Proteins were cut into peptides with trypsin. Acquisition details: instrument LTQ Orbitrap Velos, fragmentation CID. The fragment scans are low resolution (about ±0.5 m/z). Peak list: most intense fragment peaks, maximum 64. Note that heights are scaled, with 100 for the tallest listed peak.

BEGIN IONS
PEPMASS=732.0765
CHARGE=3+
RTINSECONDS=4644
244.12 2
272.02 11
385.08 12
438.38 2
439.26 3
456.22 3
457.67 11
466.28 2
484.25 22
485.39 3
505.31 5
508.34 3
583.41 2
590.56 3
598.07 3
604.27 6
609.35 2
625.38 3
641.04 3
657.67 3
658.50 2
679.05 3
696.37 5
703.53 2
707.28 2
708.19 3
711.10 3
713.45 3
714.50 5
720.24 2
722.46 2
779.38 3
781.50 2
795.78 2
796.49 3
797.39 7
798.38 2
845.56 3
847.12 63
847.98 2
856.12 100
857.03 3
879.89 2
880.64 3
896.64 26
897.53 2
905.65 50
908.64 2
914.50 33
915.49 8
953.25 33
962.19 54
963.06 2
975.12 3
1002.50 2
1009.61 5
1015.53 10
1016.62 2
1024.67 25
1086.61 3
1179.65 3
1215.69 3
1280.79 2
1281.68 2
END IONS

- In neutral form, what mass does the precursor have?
  2193.208 Da; that is (m/z − 1.00728) times 3.

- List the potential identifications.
  DGVLVPVTVVEATPNVVMQVK
Confidence: 99%

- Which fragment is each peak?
  505.31,y4
604.27,y5
914.50,y8
457.67,y8²⁺
1015.53,y9
508.34,y9²⁺
1086.61,y10
1215.69,y11
707.28,y13²⁺
856.12,y16²⁺
905.65,y17²⁺
962.19,y18²⁺
272.02,b3
385.08,b4
484.25,b5
781.50,b8
880.64,b9
1179.65,b12
1280.79,b13
641.04,b13²⁺
845.56,b17²⁺
975.12,b19²⁺
1024.67,b20²⁺
847.12,y16-H2O²⁺
953.25,y18-H2O²⁺
466.28,b5-H2O
244.12,a3
896.64,y17-H2O²⁺ or y8-H2O
485.39,b5+i
915.49,y8+i
1016.62,y9+i
1281.68,b13+i